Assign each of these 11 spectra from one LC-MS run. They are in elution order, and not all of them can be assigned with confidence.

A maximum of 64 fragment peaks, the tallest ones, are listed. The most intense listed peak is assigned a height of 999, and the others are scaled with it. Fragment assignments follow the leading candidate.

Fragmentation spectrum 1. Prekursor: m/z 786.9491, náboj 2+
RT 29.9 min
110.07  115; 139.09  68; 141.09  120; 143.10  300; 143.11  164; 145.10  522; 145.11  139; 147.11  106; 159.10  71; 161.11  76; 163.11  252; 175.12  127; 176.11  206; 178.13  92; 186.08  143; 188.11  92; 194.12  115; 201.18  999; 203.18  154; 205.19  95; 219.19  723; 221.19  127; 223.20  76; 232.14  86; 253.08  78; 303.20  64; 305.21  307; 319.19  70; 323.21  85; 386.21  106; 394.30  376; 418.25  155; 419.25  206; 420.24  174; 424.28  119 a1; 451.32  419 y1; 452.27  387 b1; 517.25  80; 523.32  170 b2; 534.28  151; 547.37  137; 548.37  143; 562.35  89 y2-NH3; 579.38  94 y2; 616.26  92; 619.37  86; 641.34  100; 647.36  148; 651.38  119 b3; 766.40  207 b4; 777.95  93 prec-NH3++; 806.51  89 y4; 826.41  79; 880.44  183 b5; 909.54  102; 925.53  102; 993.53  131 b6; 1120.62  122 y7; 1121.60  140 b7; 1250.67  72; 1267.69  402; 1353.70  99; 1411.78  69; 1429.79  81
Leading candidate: (+304.21)-FAQDNIQK(+304.21) as its M+1 isotope, near certain
Elemental formula: C56[13C]14H114N18[15N]2O20

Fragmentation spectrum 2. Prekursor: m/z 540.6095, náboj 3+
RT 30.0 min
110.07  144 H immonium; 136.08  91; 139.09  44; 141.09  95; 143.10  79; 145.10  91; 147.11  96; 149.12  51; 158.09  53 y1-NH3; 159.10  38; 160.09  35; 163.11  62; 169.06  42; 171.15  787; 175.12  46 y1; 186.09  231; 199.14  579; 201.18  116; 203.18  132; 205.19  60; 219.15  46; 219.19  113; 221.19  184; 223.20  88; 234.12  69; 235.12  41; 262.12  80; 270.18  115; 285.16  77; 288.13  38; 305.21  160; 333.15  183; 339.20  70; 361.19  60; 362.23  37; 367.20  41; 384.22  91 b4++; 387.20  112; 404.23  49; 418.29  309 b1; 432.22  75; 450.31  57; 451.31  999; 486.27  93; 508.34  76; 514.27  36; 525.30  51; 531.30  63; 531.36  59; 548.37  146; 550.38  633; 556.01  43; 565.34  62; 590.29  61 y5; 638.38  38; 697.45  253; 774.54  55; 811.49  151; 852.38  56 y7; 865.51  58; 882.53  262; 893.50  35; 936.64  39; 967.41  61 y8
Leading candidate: (+304.21)-LPHDFDAEQSR as its M+1 isotope, toss-up

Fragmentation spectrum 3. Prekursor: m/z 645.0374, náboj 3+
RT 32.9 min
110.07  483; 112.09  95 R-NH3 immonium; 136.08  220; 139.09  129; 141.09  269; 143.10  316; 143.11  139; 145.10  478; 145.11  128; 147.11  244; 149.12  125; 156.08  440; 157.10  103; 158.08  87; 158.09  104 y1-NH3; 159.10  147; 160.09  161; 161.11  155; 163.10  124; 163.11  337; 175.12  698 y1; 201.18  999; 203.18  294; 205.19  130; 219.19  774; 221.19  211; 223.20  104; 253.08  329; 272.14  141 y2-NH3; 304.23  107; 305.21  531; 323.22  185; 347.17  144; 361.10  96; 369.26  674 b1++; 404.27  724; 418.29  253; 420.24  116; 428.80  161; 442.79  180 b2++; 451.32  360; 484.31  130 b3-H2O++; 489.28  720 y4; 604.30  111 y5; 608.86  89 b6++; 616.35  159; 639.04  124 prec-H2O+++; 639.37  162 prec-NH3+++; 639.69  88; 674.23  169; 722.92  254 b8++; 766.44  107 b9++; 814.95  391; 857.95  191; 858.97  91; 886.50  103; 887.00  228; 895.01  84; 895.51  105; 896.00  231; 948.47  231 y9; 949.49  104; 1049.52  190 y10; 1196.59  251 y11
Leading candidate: (+304.21)-K(+304.21)FTGSSLDSLNR, near certain
Elemental formula: C70[13C]14H141N23[15N]2O26
Precursor mass error: +0.7 ppm

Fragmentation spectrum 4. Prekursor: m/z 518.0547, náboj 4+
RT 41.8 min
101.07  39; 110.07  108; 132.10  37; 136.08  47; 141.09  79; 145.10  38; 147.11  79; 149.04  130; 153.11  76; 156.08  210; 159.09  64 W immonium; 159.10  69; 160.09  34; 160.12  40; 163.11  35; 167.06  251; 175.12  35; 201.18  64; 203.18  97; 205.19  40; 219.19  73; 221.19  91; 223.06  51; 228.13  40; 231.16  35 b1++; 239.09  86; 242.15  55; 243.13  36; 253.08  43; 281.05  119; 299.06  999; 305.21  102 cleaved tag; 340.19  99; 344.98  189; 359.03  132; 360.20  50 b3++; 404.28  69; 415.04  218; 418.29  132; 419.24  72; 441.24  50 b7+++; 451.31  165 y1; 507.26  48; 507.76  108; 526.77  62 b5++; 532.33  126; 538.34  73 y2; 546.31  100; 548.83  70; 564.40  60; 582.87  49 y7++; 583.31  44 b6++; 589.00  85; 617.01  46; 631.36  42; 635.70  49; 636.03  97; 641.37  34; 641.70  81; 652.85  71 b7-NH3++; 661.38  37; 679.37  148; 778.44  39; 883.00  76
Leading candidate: (+304.21)-REEWFLRPLSK(+304.21), very likely
Elemental formula: C82[13C]14H153N25[15N]2O23
Precursor mass error: -7.0 ppm

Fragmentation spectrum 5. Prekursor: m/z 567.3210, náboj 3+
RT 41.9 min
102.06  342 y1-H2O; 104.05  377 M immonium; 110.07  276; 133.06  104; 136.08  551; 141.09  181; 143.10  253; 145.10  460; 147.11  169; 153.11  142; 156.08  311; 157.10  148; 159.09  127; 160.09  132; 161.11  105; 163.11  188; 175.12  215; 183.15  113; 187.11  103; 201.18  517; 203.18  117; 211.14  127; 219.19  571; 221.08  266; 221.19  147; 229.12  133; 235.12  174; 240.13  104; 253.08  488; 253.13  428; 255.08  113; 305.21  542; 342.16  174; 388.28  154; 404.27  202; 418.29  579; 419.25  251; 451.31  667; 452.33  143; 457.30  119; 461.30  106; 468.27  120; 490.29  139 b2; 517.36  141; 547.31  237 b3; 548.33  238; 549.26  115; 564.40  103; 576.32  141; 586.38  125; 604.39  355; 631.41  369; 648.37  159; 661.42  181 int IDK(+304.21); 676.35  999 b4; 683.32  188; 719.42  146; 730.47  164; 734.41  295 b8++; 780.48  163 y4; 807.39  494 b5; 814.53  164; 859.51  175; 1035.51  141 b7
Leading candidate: (+304.21)-NAGEMIDK(+304.21)LT, near certain
Elemental formula: C59[13C]14H126N18[15N]2O23S
Precursor mass error: -1.4 ppm

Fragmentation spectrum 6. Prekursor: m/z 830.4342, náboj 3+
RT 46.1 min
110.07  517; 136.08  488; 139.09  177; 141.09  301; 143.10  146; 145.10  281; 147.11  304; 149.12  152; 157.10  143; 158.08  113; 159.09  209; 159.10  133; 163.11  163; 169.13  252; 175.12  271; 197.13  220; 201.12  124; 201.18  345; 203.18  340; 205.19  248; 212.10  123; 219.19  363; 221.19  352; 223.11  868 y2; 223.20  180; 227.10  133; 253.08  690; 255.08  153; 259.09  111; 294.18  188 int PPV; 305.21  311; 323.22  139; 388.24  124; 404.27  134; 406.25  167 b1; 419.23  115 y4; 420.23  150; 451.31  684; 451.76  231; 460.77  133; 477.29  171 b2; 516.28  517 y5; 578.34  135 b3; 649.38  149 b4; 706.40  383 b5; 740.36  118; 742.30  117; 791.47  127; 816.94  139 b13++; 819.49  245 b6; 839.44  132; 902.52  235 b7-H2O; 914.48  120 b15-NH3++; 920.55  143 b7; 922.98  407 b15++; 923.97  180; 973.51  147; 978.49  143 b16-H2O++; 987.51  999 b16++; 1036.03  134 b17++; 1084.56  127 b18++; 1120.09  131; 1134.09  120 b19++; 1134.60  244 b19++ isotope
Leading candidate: (+304.21)-TATAGLTVNVEDRPDEPPVFG, near certain
Elemental formula: C102[13C]7H173N28[15N]O37
Precursor mass error: +2.2 ppm

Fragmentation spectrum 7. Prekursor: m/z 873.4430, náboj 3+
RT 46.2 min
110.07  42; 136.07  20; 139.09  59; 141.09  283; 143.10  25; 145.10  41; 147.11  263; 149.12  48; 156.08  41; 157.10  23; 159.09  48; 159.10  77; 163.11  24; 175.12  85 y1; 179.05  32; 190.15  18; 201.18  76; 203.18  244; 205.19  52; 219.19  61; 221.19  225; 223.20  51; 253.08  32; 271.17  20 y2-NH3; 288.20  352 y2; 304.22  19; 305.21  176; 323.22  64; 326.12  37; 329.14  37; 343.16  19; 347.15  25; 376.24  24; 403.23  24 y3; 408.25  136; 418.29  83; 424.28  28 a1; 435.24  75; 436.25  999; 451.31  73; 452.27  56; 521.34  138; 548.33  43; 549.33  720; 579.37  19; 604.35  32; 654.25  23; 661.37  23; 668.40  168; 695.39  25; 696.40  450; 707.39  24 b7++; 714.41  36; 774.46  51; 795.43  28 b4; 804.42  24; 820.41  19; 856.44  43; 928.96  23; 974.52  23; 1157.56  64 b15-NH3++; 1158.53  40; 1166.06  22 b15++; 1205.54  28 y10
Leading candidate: (+304.21)-FSQQAK(+304.21)DEANEMVEDIR, toss-up

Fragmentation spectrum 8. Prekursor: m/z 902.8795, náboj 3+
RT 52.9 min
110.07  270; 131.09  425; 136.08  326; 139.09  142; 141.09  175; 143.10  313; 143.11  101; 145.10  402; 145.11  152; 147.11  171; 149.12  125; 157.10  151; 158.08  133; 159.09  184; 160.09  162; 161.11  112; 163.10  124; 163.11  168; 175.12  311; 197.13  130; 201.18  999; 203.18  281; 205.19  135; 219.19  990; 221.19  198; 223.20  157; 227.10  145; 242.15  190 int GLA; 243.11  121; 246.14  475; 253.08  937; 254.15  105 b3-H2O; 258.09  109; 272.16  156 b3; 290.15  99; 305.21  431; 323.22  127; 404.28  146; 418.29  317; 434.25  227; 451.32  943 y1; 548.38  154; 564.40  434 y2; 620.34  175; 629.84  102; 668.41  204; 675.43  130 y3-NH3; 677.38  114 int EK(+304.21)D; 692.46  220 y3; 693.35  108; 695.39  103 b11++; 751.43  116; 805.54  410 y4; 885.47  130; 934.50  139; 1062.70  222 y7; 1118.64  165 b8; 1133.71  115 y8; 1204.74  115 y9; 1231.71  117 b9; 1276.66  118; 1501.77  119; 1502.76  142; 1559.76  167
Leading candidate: IGTVEK(+304.21)DAITGLAAGSILQLK(+304.21), near certain
Elemental formula: C107[13C]14H212N30[15N]2O36
Precursor mass error: +0.5 ppm

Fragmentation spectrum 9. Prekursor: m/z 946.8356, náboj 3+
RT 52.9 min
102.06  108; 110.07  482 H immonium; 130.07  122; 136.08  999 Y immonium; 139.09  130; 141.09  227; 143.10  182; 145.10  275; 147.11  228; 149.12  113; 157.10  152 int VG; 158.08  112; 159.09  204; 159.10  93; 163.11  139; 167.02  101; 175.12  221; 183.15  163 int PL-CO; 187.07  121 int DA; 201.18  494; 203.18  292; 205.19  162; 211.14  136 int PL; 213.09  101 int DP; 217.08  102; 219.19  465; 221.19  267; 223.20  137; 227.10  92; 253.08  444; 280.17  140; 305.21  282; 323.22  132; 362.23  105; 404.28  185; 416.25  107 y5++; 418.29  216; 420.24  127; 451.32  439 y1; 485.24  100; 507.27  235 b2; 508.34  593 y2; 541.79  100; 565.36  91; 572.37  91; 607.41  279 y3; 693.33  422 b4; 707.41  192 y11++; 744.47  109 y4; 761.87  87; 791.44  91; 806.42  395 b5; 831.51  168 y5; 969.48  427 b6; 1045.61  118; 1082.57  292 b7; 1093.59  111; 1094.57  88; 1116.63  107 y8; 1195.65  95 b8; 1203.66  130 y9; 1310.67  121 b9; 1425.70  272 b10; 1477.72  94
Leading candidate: (+304.21)-SDADIYLLDDPLSAVDSHVGK(+304.21), near certain
Elemental formula: C111[13C]14H200N30[15N]2O42
Precursor mass error: -2.1 ppm

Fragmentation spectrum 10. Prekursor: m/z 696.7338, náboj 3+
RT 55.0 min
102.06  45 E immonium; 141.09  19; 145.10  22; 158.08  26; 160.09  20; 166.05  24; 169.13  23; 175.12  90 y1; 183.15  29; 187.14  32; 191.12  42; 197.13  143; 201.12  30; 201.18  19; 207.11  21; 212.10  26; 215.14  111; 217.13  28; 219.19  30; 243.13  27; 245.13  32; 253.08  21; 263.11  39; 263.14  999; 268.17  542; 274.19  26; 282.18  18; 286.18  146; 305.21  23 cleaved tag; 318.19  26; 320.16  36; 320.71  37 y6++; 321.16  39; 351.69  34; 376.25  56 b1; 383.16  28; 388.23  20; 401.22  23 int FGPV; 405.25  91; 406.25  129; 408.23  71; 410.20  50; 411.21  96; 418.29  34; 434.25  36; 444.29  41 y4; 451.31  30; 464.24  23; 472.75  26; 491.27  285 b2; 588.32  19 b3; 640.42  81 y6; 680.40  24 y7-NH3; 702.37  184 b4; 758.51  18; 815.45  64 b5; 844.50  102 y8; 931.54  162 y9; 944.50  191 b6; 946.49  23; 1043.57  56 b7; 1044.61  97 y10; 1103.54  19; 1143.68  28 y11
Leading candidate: (+304.21)-ADPNLEVLSFGPVGVLR as its M+1 isotope, near certain
Elemental formula: C88[13C]7H155N24[15N]O27

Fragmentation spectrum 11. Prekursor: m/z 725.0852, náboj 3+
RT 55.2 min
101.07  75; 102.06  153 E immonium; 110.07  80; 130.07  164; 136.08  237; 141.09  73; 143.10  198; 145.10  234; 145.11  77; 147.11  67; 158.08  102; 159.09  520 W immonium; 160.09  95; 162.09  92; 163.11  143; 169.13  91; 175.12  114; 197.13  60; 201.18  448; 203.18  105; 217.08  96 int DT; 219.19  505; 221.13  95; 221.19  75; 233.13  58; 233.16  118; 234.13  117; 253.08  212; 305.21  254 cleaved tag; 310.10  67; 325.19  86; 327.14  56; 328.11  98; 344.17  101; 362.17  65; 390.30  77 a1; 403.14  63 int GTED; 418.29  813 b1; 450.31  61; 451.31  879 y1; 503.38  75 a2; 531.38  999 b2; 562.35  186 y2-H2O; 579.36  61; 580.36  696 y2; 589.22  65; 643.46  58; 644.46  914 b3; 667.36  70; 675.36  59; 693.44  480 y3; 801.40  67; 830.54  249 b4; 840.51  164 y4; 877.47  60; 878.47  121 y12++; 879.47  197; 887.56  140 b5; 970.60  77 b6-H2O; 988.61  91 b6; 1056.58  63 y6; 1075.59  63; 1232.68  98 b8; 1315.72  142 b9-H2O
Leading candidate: (+304.21)-LIIWGTEDTFLEK(+304.21), near certain
Elemental formula: C88[13C]14H161N21[15N]2O28
Precursor mass error: +2.1 ppm

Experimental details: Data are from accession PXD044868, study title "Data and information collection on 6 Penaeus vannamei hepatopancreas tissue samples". Sample source (organism): Penaeus vannamei. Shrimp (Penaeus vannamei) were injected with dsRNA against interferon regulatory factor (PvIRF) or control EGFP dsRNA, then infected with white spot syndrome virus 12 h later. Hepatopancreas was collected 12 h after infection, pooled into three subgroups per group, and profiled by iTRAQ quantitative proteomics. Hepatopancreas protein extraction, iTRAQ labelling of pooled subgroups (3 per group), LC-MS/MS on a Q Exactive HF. Sample details: material: hepatopancreas; treatment: white spot syndrome virus infection; time: 12 h post infection. Proteolysis was carried out with trypsin. Instrument of acquisition: Q Exactive HF.